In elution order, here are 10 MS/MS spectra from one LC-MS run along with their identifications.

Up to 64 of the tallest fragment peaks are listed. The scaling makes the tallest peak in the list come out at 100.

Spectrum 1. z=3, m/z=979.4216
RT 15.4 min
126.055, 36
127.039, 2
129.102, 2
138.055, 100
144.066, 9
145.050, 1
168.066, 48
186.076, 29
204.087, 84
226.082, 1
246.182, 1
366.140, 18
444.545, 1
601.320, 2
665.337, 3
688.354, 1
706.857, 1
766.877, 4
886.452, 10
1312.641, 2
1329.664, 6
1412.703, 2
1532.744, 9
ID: GNGSKPTSPEEVK with an N-glycan of about 1607 Da, composition not settled
Probability correct: 0.90
Competing matches: nothing close
Marked peaks: y2 at 246.182, y5 at 601.320, y6 at 688.354, y8 at 886.452, y1-H2O at 129.102, HexNAc fragment at 138.055, HexNAc fragment at 144.066, HexNAc-2H2O at 168.066, HexNAc-H2O at 186.076, HexNAc at 204.087, HexHexNAc at 366.140, Y0^2 at 665.337, Y1^2 at 766.877, Y0 at 1329.664, Y1 at 1532.744

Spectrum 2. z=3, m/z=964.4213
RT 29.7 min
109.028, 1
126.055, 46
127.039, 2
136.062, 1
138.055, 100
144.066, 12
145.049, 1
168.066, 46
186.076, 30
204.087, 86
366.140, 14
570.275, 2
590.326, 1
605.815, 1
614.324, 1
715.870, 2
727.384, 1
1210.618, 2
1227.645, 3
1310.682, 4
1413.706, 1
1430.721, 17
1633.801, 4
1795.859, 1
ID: VN[Glycan:HexNAc5Hex4]SSLHSQISR
Probability correct: 0.90
Competing matches: nothing close
Formula: C114H191N23O63
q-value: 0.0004
Marked peaks: y5 at 590.326, y6 at 727.384, HexNAc fragment at 138.055, HexNAc fragment at 144.066, HexNAc-2H2O at 168.066, HexNAc-H2O at 186.076, HexNAc at 204.087, HexHexNAc at 366.140, Y0^2 at 614.324, Y1^2 at 715.870, Y0 at 1227.645, Y1 at 1430.721, Y2 at 1633.801, Y3 at 1795.859

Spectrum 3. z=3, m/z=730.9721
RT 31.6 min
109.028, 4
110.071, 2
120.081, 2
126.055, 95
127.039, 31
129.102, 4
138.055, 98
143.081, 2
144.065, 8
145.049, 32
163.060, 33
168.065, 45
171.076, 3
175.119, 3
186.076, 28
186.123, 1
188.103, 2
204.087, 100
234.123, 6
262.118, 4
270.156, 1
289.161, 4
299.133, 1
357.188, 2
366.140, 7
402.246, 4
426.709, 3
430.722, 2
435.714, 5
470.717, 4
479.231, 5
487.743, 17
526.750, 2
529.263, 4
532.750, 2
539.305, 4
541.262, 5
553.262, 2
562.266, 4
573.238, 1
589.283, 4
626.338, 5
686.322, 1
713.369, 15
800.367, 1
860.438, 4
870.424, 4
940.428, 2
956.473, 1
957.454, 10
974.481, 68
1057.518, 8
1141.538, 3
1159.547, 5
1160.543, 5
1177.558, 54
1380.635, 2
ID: N[Glycan:HexNAc2Hex5]FSSHINR
Probability correct: 0.90
Competing matches: nothing close
Formula: C87H139N17O48
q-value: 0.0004
Marked peaks: y1 at 175.119, y2 at 289.161, y3 at 402.246, y4 at 539.305, y4^2 at 270.156, y5 at 626.338, y6 at 713.369, y6^2 at 357.188, y7 at 860.438, y7^2 at 430.722, b2 at 262.118, b5 at 573.238, b6 at 686.322, b7 at 800.367, a2 at 234.123, HexNAc fragment at 138.055, HexNAc fragment at 144.065, HexNAc-2H2O at 168.065, HexNAc-H2O at 186.076, HexNAc at 204.087, HexHexNAc at 366.140, Y0^2 at 487.743, Y1^2 at 589.283, Y0 at 974.481, Y1 at 1177.558, Y2 at 1380.635, H immonium at 110.071, F immonium at 120.081

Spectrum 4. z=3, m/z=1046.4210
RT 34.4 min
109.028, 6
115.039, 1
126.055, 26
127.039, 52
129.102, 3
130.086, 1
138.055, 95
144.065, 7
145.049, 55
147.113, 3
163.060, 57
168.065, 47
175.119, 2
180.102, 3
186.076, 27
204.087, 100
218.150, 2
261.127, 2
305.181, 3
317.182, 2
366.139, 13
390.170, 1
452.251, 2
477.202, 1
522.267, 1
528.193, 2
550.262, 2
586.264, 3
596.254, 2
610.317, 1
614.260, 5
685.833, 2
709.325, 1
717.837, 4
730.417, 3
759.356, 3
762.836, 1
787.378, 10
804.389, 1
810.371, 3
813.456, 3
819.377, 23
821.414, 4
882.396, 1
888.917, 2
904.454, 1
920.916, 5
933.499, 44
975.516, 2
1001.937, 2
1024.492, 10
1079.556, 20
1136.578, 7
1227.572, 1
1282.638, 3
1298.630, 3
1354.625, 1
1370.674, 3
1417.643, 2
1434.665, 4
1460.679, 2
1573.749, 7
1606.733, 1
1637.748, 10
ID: IM[Oxidation]ESHPN[Glycan:HexNAc2Hex8]GTFSAK
Probability correct: 0.90
Competing matches: nothing close
Formula: C125H201N19O71S
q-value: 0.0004
Marked peaks: y1 at 147.113, y2 at 218.150, y3 at 305.181, y4 at 452.251, y6 at 610.317, y8 at 821.414, b2 at 261.127, b3 at 390.170, b4 at 477.202, b5 at 614.260, y1-H2O at 129.102, y1-NH3 at 130.086, y8-NH3 at 804.389, b5-CH4SO at 550.262, b5-H2O at 596.254, a5 at 586.264, HexNAc fragment at 138.055, HexNAc fragment at 144.065, HexNAc-2H2O at 168.065, HexNAc-H2O at 186.076, HexNAc at 204.087, HexHexNAc at 366.139, Hex2HexNAc at 528.193, Y0^2 at 717.837, Y1^2 at 819.377, Y2^2 at 920.916, Y3^2 at 1001.937, Y0 at 1434.665, Y1 at 1637.748

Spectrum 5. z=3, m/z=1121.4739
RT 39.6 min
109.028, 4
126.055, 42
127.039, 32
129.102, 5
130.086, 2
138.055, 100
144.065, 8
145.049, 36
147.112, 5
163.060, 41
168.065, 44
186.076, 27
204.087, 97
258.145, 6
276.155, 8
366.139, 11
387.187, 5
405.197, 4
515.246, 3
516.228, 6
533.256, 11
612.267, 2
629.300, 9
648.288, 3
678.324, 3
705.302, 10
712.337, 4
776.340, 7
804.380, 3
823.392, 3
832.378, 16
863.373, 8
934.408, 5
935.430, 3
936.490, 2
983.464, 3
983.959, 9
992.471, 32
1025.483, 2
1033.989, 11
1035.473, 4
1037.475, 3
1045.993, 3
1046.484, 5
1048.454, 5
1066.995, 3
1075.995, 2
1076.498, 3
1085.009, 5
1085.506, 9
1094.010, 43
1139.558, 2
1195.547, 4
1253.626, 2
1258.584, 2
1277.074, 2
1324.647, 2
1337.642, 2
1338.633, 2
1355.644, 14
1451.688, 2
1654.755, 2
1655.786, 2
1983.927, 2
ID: NGTRAEPPLNASAGDQEEK, carrying an N-glycan of composition HexNAc2Hex6 (+1378.476 Da) at an undetermined site
Probability correct: 0.90
Competing matches: nothing close
Marked peaks: y1 at 147.112, y2 at 276.155, y3 at 405.197, y4 at 533.256, y5 at 648.288, y6 at 705.302, y7 at 776.340, y8 at 863.373, y9 at 934.408, y10 at 1048.454, y12 at 1258.584, y13 at 1355.644, y13^2 at 678.324, b6 at 629.300, b9 at 936.490, b15 at 1451.688, y1-H2O at 129.102, y1-NH3 at 130.086, y2-H2O at 258.145, y3-H2O at 387.187, y4-H2O at 515.246, y4-NH3 at 516.228, y13-H2O at 1337.642, b6-NH3 at 612.267, HexNAc fragment at 138.055, HexNAc fragment at 144.065, HexNAc-2H2O at 168.065, HexNAc-H2O at 186.076, HexNAc at 204.087, HexHexNAc at 366.139, Y0^2 at 992.471, Y1^2 at 1094.010, Y2^2 at 1195.547, Y0 at 1983.927

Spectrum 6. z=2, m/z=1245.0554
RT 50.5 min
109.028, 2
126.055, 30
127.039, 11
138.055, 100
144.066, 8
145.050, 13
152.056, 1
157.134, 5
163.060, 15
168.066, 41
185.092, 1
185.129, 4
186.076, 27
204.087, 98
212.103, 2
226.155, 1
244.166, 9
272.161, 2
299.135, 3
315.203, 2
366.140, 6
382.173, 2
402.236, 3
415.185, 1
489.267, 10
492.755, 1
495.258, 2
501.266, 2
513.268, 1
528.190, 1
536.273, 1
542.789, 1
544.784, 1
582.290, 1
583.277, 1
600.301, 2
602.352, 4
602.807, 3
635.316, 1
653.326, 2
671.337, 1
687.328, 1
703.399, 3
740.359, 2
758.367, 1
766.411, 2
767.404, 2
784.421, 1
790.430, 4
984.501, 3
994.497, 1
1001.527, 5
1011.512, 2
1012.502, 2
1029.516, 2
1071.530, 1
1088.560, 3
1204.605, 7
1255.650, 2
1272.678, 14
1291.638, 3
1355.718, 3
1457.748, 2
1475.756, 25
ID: ALSPN[Glycan:HexNAc2Hex5]STISSAPK
Probability correct: 0.90
Competing matches: nothing close
Formula: C100H169N17O55
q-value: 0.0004
Marked peaks: y2 at 244.166, y3 at 315.203, y4 at 402.236, y5 at 489.267, y6 at 602.352, y7 at 703.399, y8 at 790.430, y10 at 1001.527, y10^2 at 501.266, y11 at 1088.560, y11^2 at 544.784, b2 at 185.129, b3 at 272.161, b7 at 671.337, b8 at 784.421, b11 at 1029.516, y2-H2O at 226.155, y10-NH3 at 984.501, y10-NH3^2 at 492.755, y11-NH3 at 1071.530, y11-NH3^2 at 536.273, b7-H2O at 653.326, b8-H2O at 766.411, b11-H2O at 1011.512, b11-NH3 at 1012.502, a2 at 157.134, HexNAc fragment at 138.055, HexNAc fragment at 144.066, HexNAc-2H2O at 168.066, HexNAc-H2O at 186.076, HexNAc at 204.087, HexHexNAc at 366.140, Hex2HexNAc at 528.190, Y0 at 1272.678, Y1 at 1475.756, internal SP at 185.092, internal PN at 212.103, internal SPN at 299.135, internal PNSTI at 513.268, internal PNSTIS at 600.301

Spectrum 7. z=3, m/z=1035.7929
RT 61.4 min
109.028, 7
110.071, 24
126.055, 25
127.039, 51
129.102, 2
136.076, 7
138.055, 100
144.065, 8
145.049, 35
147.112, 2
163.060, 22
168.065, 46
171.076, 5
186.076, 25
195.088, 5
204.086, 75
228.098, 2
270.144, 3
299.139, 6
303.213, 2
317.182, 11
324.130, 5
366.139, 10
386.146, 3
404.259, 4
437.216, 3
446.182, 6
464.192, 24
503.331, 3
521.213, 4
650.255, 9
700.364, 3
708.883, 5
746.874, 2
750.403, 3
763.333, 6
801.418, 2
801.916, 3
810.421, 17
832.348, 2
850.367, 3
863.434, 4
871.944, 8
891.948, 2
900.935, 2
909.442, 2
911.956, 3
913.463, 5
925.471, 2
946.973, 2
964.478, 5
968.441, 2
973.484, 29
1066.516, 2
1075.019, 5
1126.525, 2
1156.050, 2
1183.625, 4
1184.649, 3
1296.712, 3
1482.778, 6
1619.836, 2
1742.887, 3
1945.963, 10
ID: YYHGELSYLNVTRK with an N-glycan of about 1362 Da, composition not settled
Probability correct: 0.90
Competing matches: nothing close
Marked peaks: y1 at 147.112, y2 at 303.213, y3 at 404.259, y4 at 503.331, y12^2 at 708.883, b3 at 464.192, b4 at 521.213, b5 at 650.255, b6 at 763.333, b7 at 850.367, b9 at 1126.525, y1-H2O at 129.102, y12-NH3^2 at 700.364, b3-H2O at 446.182, a2 at 299.139, HexNAc fragment at 138.055, HexNAc fragment at 144.065, HexNAc-2H2O at 168.065, HexNAc-H2O at 186.076, HexNAc at 204.086, HexHexNAc at 366.139, Y0^2 at 871.944, Y1^2 at 973.484, Y2^2 at 1075.019, Y3^2 at 1156.050, Y0 at 1742.887, Y1 at 1945.963, internal HG at 195.088, internal HGE at 324.130, internal HGEL at 437.216, H immonium at 110.071, Y immonium at 136.076

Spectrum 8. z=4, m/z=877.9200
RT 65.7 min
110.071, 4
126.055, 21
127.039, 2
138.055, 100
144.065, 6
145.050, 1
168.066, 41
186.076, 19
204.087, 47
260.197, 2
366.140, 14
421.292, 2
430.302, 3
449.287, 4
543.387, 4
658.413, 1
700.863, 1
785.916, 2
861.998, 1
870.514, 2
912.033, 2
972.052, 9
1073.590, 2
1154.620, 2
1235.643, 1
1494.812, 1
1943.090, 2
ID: VVLHPNHSVVDIGLIK, glycosylated (about 1769 Da of glycan, composition uncertain)
Probability correct: 0.90
Competing matches: nothing close
Marked peaks: y2 at 260.197, y4 at 430.302, y5 at 543.387, y6 at 658.413, b4 at 449.287, a4 at 421.292, HexNAc fragment at 138.055, HexNAc fragment at 144.065, HexNAc-2H2O at 168.066, HexNAc-H2O at 186.076, HexNAc at 204.087, HexHexNAc at 366.140, Y0^2 at 870.514, Y1^2 at 972.052, Y2^2 at 1073.590, Y3^2 at 1154.620, Y4^2 at 1235.643, Y1 at 1943.090, H immonium at 110.071

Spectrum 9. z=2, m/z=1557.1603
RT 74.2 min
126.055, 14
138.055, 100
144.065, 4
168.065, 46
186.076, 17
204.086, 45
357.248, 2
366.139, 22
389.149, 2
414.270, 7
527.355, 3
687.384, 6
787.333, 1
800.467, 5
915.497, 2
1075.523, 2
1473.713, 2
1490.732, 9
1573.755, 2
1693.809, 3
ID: N[Glycan:HexNAc4Hex5]STLC[Carbamidomethyl]DLC[Carbamidomethyl]IGPLK
Probability correct: 0.90
Competing matches: nothing close
Formula: C124H209N21O66S2
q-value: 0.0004
Marked peaks: y3 at 357.248, y4 at 414.270, y5 at 527.355, y6 at 687.384, y7 at 800.467, y8 at 915.497, y9 at 1075.523, b7-NH3 at 787.333, HexNAc fragment at 138.055, HexNAc fragment at 144.065, HexNAc-2H2O at 168.065, HexNAc-H2O at 186.076, HexNAc at 204.086, HexHexNAc at 366.139, Y0 at 1490.732, Y1 at 1693.809, internal LC[Carbamidomethyl]D at 389.149

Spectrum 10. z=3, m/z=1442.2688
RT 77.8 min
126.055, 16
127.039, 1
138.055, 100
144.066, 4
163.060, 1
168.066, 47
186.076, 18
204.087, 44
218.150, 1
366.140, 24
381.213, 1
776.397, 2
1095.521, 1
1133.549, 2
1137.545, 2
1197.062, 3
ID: YELRVDLEDFENNTAYAK carrying about 2134 Da of N-glycan of unsettled composition, taking the precursor as the M+1 isotope peak
Probability correct: 0.90
Competing matches: nothing close
Marked peaks: y2 at 218.150, y3 at 381.213, b6 at 776.397, b9 at 1133.549, HexNAc fragment at 138.055, HexNAc fragment at 144.066, HexNAc-2H2O at 168.066, HexNAc-H2O at 186.076, HexNAc at 204.087, HexHexNAc at 366.140, Y0^2 at 1095.521, Y1^2 at 1197.062

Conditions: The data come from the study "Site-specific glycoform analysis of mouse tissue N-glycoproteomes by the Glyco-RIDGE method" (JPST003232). Species of origin: Mus musculus. The sample: material: spleen. Cleavage enzyme: trypsin. What were the spectra measured on? LTQ Orbitrap Velos.